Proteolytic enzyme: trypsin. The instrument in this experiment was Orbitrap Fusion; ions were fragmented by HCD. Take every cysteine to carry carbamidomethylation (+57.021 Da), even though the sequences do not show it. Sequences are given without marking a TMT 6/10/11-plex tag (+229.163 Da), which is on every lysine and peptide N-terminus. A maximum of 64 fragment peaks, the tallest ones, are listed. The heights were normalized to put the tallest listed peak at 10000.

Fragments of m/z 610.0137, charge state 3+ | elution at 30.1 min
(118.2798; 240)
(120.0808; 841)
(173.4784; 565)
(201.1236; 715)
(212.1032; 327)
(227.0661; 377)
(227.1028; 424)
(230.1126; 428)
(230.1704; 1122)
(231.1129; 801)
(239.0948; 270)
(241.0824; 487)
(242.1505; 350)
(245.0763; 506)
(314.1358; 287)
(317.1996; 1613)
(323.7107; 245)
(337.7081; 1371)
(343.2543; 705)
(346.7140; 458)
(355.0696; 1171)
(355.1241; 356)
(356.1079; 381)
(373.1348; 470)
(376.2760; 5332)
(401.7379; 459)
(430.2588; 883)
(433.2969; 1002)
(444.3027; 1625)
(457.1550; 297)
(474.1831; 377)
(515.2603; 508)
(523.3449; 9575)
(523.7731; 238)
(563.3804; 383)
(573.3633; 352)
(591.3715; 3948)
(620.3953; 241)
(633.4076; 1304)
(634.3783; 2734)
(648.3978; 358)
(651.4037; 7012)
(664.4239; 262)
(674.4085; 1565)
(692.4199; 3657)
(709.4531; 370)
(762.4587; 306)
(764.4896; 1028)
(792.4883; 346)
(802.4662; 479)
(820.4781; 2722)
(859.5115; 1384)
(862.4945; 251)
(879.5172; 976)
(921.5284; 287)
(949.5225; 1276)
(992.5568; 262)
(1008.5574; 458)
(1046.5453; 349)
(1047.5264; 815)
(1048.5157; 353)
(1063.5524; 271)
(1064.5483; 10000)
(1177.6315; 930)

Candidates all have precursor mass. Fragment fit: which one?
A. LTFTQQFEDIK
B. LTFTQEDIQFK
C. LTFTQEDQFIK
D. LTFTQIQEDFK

Best fit: B

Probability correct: 0.99
Fragment assignments:
ion	m/z
b7	1064.55
y2	523.34
y3	651.40
y1	376.28
b3	591.37
b4	692.42
y3-NH3	634.38
b5	820.48
b2	444.30
b4-H2O	674.41
b6	949.52
whole tag	230.17
y4	764.49
y5	879.52
b8	1177.63
immonium F	120.08
b7-NH3	1047.53
b1	343.25
internal-ED	245.08
b5-H2O	802.47
internal-QED	373.13
y6	1008.56
internal-TQ	230.11
a3	563.38
internal-ED-H2O	227.07
internal-TQED	474.18
internal-QED-H2O	355.12
b3-H2O	573.36
internal-IQ	242.15
b7-H2O	1046.55
a5	792.49
internal-TQ-H2O	212.10
a6	921.53
a4	664.42
y5-NH3	862.49